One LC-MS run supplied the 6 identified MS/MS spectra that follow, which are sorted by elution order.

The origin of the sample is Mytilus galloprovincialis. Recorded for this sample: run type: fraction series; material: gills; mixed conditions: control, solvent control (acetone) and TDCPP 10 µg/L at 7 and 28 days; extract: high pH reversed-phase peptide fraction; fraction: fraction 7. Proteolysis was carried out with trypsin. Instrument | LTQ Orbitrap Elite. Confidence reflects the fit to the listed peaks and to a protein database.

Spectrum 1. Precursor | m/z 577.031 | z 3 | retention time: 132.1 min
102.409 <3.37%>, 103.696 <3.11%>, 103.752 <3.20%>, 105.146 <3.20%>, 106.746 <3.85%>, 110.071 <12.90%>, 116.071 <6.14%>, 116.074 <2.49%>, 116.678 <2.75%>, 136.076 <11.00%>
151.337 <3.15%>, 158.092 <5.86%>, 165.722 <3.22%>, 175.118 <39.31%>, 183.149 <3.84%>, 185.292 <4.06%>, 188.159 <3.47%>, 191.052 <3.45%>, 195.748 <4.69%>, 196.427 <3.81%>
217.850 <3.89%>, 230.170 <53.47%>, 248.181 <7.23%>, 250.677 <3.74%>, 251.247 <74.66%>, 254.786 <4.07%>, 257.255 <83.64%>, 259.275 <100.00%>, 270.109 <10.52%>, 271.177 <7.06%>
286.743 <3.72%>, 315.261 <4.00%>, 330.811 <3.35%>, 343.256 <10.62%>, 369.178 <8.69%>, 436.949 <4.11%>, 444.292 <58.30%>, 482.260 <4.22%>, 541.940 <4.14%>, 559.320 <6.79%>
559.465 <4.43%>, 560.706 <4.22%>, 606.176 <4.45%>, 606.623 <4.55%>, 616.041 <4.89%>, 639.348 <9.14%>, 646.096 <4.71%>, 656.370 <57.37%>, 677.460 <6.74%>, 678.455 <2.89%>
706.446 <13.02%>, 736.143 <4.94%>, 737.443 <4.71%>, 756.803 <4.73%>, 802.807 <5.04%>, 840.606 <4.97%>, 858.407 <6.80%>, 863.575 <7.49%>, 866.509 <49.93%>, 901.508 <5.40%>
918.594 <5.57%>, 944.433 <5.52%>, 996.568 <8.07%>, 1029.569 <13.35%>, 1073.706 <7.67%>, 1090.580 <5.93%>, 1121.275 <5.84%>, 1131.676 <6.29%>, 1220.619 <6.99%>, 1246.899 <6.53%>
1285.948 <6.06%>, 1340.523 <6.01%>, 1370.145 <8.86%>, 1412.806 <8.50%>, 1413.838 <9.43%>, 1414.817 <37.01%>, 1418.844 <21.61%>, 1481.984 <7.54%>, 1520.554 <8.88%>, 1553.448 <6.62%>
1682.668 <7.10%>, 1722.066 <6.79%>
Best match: [+229.1629]-LK[+229.1629]YPLPDGVLR, confident, 99%
Mods: a TMT 6/10/11-plex tag on the N-terminus and a TMT 6/10/11-plex tag on K2; Formula: C76[13C]8H139N17[15N]2O19; Share of listed intensity explained: 36%; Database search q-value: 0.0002
Explained peaks:
  136.076 immonium Y
  158.092 y1-NH3
  175.118 y1
  230.170 tag ion
  270.109 internal PDG
  271.177 y2-NH3
  315.261 a1
  343.256 b1
  369.178 internal PDGV
  444.292 y4
  482.260 internal PDGVL
  559.320 y5
  639.348 y6-NH3
  656.370 y6
  863.575 b3
  866.509 y8
  1029.569 y9
  1073.706 b5

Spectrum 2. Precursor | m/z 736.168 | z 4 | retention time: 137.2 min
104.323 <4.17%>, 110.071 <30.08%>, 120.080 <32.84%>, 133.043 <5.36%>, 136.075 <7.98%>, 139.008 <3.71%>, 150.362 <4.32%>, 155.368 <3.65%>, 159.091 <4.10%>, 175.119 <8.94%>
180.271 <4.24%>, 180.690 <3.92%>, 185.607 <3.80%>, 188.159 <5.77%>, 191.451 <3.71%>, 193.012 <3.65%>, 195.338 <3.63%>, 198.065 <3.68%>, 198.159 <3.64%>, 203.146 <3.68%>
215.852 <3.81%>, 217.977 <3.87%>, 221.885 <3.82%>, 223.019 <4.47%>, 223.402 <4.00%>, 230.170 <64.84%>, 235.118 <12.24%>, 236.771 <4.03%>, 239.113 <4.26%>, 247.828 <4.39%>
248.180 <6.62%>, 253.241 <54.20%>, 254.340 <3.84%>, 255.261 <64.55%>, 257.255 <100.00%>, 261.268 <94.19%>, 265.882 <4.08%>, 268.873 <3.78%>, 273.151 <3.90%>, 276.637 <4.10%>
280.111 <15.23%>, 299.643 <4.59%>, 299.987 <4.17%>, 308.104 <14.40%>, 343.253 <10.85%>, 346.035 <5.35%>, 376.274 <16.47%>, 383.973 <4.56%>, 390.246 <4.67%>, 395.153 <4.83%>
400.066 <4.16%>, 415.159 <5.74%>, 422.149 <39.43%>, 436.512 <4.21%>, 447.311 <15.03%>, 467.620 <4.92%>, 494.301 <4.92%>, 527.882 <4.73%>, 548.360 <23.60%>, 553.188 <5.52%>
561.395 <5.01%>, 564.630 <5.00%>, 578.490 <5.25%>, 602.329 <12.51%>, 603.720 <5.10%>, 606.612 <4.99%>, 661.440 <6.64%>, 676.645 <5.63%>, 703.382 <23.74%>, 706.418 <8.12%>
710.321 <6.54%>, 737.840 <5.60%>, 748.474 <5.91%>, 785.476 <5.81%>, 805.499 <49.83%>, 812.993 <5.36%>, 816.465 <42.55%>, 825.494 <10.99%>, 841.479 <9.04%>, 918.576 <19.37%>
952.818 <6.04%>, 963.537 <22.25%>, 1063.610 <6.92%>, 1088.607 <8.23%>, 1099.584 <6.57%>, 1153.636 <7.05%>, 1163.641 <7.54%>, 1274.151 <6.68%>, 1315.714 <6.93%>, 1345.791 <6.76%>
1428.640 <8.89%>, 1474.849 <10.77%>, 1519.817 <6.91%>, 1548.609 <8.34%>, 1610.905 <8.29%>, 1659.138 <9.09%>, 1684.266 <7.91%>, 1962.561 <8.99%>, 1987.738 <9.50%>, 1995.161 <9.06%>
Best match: [+229.1629]-ISGDTIFVTAPHEATSGIIGVNRK[+229.1629], probable, 90%
Mods: a TMT 6/10/11-plex tag on the N-terminus and a TMT 6/10/11-plex tag on K24; Formula: C125[13C]8H219N33[15N]2O39; Share of listed intensity explained: 24%; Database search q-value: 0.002
Explained peaks:
  110.071 immonium H
  120.080 immonium F
  230.170 tag ion
  343.253 b1
  376.274 y1
  602.329 b4
  703.382 b5
  785.476 y5-NH3
  816.465 b6
  963.537 b7
  1063.610 y18^2
  1163.641 b9
  1610.905 y13

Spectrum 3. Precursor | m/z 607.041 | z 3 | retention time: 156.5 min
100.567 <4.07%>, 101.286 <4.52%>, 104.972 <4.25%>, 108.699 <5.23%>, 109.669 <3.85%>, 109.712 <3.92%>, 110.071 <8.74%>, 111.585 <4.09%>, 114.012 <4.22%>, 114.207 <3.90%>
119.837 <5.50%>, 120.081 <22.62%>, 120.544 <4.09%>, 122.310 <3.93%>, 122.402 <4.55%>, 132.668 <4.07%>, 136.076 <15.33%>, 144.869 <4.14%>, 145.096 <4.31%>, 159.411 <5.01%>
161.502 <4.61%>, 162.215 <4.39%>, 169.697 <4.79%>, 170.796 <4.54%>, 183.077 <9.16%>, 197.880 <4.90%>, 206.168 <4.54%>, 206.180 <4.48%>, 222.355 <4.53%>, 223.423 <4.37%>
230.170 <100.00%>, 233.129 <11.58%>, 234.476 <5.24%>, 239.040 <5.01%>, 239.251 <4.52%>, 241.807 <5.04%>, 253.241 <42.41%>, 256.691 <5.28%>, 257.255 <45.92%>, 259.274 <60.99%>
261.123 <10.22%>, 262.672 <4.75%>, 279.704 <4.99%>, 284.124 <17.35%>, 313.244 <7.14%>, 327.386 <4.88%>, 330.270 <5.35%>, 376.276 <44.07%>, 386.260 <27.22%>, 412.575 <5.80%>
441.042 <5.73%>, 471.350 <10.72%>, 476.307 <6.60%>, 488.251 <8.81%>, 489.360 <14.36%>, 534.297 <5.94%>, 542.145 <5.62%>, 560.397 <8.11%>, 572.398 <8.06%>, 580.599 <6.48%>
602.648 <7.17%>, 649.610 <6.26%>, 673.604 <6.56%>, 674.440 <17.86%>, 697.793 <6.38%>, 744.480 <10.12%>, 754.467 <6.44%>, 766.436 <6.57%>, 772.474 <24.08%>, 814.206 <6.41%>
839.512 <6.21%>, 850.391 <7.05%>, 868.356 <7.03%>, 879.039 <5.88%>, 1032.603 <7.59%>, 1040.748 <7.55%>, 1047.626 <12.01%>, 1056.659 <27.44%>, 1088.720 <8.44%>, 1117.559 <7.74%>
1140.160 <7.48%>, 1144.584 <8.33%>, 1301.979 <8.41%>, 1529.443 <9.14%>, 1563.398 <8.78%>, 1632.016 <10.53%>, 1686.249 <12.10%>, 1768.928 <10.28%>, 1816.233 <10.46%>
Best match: [+42.0106]-SATLK[+229.1629]PYLNAIK[+229.1629], confident, 99%
Mods: acetylation on the N-terminus, a TMT 6/10/11-plex tag on K5 and a TMT 6/10/11-plex tag on K12; Formula: C79[13C]8H145N17[15N]2O22; Share of listed intensity explained: 29%; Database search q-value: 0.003
Explained peaks:
  136.076 immonium Y
  183.077 b2-H2O
  230.170 tag ion
  284.124 b3-H2O
  376.276 y1
  471.350 y2-H2O
  489.360 y2
  560.397 y3
  674.440 y4
  744.480 a5
  754.467 b5-H2O
  772.474 b5

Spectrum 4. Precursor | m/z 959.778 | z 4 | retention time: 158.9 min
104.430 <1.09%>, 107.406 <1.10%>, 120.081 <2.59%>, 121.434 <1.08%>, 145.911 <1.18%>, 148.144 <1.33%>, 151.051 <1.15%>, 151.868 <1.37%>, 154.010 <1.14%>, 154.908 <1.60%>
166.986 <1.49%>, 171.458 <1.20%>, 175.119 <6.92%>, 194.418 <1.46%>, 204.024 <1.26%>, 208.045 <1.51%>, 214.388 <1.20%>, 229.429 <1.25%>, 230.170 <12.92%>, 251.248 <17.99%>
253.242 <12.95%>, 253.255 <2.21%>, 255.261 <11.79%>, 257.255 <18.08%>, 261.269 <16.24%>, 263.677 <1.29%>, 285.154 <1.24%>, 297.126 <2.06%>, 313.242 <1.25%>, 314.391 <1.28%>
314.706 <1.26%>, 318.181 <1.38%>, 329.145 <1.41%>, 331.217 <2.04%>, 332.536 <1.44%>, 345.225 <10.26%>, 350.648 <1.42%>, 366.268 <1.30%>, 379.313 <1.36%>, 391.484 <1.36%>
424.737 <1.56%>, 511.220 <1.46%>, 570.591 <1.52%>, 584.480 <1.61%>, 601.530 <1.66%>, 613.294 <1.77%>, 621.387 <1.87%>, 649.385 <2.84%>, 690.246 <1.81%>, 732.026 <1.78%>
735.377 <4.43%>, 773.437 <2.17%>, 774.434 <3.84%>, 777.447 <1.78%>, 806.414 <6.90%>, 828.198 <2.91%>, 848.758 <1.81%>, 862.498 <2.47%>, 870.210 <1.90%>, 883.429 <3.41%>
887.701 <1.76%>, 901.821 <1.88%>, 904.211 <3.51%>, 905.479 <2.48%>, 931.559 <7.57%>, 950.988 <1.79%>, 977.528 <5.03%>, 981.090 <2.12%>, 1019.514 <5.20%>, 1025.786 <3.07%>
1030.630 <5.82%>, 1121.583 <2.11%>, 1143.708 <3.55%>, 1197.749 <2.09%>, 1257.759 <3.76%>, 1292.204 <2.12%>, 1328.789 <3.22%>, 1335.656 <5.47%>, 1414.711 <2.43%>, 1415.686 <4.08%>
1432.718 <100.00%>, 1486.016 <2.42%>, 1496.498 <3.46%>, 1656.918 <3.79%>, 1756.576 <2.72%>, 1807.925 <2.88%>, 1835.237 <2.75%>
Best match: [+229.1629]-TK[+229.1629]QDVLNAVDNVQYK[+229.1629]PGGTTNVAGAFDAVR, confident, 99%
Mods: a TMT 6/10/11-plex tag on the N-terminus, a TMT 6/10/11-plex tag on K2 and a TMT 6/10/11-plex tag on K15; Formula: C160[13C]12H278N43[15N]3O52; Share of listed intensity explained: 51%; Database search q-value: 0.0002
Explained peaks:
  120.081 immonium F
  175.119 y1
  230.170 tag ion
  285.154 internal NAV
  329.145 internal VDN
  331.217 b1
  345.225 y3
  649.385 internal QYK[+229.1629]
  735.377 y7
  806.414 y8
  905.479 y9
  931.559 b4
  1019.514 y10
  1030.630 b5
  1143.708 b6
  1257.759 b7
  1328.789 b8
  1335.656 y14
  1414.711 y15-H2O
  1415.686 y15-NH3
  1432.718 y15
  1656.918 b11

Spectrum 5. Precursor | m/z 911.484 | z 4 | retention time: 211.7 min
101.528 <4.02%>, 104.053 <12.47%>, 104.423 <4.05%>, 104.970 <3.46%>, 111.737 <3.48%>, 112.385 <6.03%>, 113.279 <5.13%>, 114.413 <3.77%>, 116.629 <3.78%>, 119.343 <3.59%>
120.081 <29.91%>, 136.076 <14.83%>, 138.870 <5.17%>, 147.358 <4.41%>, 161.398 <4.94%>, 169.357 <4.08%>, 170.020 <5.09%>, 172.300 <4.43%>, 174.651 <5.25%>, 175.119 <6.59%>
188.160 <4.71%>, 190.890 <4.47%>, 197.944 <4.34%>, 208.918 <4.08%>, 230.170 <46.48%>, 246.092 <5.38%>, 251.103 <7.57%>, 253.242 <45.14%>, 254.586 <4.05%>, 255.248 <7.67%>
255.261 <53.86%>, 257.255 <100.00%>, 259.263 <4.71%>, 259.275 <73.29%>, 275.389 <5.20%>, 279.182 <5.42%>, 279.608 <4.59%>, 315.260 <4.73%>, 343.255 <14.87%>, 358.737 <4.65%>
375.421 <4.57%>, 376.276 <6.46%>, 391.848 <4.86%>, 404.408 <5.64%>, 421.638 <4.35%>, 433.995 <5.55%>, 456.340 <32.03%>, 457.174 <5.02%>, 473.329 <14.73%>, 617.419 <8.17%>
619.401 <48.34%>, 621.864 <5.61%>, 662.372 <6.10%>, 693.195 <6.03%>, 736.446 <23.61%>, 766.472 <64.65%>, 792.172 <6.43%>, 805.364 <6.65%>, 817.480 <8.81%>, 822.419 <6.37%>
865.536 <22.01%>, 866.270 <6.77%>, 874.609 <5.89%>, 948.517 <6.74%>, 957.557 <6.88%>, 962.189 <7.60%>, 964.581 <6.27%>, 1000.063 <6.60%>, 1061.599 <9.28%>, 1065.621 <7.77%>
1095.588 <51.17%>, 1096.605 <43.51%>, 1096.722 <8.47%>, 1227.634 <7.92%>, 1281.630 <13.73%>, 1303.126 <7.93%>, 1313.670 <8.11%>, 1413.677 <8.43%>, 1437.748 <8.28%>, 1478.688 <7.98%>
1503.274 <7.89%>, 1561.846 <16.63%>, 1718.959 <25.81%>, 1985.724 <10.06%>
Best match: [+229.1629]-LIYFVDDMNMPEVDK[+229.1629]YFTVQPHTLIR, probable, 90%
Mods: a TMT 6/10/11-plex tag on the N-terminus and a TMT 6/10/11-plex tag on K15; Formula: C163[13C]8H262N36[15N]2O45S2; Share of listed intensity explained: 34%; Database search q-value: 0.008
Explained peaks:
  104.053 immonium M
  120.081 immonium F
  136.076 immonium Y
  175.119 y1
  230.170 tag ion
  315.260 a1
  343.255 b1
  456.340 b2
  619.401 b3
  736.446 y6
  766.472 b4
  865.536 b5
  1095.588 b7
  1281.630 b17-NH3^2

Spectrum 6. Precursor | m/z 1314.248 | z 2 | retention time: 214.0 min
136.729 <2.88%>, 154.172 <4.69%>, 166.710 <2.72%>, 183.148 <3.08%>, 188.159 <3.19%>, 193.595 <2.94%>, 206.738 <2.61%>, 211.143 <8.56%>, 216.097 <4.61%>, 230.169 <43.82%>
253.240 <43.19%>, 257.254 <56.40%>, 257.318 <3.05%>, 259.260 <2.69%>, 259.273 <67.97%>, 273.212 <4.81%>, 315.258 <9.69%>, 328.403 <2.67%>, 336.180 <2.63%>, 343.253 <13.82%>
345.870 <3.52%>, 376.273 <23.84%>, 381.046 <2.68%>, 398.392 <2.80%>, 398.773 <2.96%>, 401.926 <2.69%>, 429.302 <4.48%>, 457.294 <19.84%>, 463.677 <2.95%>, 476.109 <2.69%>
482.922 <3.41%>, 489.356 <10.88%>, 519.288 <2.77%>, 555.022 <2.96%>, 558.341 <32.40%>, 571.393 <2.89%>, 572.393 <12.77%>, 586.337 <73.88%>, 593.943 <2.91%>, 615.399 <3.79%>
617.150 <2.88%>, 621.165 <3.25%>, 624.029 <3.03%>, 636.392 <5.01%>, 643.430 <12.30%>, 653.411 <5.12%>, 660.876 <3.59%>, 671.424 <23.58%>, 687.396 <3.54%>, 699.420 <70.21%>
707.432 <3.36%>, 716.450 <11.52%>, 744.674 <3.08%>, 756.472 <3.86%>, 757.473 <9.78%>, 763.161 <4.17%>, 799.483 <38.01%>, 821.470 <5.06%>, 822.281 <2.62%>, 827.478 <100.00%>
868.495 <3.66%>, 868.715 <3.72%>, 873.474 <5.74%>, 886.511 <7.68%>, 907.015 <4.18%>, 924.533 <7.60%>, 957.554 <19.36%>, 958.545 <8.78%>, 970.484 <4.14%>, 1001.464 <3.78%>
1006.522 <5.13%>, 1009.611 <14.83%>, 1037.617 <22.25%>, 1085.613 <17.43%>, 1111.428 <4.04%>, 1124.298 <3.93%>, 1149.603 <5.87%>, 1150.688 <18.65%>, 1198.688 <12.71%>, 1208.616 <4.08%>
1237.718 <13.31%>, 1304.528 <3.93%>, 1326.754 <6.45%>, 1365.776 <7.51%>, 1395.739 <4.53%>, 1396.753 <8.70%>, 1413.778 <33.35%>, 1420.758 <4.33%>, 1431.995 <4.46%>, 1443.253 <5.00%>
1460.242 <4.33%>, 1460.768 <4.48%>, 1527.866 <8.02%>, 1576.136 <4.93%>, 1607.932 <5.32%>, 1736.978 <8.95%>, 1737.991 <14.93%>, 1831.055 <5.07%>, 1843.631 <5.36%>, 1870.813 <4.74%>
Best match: [+229.1629]-LNELQPLISQLQAENAM[+15.9949]LK[+229.1629], confident, 99%
Mods: a TMT 6/10/11-plex tag on the N-terminus, oxidation on M17 and a TMT 6/10/11-plex tag on K19; Formula: C110[13C]8H201N27[15N]2O35S; Share of listed intensity explained: 60%; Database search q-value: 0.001
Explained peaks:
  230.169 tag ion
  315.258 a1
  343.253 b1
  376.273 y1
  429.302 a2
  457.294 b2
  489.356 y2
  558.341 a3
  572.393 y3-CH4SO
  586.337 b3
  636.392 y3
  643.430 y4-CH4SO
  671.424 a4
  699.420 b4
  707.432 y4
  757.473 y5-CH4SO
  799.483 a5
  821.470 y5
  827.478 b5
  886.511 y6-CH4SO
  924.533 b6
  957.554 y7-CH4SO
  1037.617 b7
  1085.613 y8-CH4SO
  1149.603 y8
  1150.688 b8
  1198.688 y9-CH4SO
  1237.718 b9
  1326.754 y10-CH4SO
  1365.776 b10
  1413.778 y11-CH4SO
  1460.768 y11-NH3